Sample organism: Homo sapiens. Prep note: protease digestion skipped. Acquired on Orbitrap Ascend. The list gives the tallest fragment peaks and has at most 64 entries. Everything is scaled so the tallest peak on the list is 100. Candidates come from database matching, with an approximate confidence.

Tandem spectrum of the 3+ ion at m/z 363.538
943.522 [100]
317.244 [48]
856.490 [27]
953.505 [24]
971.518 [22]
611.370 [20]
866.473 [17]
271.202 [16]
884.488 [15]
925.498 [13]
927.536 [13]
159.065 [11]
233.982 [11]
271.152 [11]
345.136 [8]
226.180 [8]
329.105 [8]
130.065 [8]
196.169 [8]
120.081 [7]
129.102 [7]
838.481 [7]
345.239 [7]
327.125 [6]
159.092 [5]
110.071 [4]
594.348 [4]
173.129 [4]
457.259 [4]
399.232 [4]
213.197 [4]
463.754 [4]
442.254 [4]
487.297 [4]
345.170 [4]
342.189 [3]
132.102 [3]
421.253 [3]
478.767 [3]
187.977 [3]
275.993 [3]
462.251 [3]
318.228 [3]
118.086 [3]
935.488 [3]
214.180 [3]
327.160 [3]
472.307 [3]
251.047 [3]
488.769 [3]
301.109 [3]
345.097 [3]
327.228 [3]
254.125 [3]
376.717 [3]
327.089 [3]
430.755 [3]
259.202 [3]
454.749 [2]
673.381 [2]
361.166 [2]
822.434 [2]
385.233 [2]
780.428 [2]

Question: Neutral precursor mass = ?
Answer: Result 1087.592 Da; calc: (m/z − 1.00728) × 3.

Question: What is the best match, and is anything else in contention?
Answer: NRALRWSSV 99%

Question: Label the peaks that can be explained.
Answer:
118.086,y1
159.092,Imm-W
254.125,b2-NH3
271.152,b2
342.189,b3
399.232,b6^2
594.348,b5-NH3
611.370,b5
780.428,b6-NH3
856.490,a7
866.473,b7-H2O
884.488,b7
943.522,a8
953.505,b8-H2O
971.518,b8

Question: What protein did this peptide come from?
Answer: TAF6-like RNA polymerase II p300/CBP-associated factor-associated factor 65 kDa subunit 6L (TAF6L, Q9Y6J9), residues 69 to 77.

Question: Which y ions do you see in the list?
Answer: y1.

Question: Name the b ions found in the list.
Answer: b2, b3, b5, b6, b7 and b8.

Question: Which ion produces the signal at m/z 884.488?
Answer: Peak at m/z 884.488, assigned b7: the first 7 residues (NRALRWS), charge 1+.